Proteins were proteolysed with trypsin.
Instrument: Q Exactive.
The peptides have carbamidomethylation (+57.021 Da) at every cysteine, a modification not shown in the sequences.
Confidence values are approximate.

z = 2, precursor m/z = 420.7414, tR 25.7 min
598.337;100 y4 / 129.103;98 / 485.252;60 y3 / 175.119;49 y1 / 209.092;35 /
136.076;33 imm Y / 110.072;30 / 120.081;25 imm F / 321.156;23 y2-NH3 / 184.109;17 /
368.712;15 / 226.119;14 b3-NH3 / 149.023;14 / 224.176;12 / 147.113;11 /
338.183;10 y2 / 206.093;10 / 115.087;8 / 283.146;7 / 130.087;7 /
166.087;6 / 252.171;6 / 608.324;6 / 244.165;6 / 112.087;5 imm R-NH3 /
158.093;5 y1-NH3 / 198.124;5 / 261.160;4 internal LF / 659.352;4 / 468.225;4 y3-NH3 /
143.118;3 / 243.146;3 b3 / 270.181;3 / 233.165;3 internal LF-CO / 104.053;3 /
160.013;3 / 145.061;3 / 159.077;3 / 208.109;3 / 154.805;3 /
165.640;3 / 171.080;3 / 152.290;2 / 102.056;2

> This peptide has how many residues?
7 residues in total.

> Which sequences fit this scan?
- KGGLFYR	95%

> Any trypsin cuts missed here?
missed=1; after K1.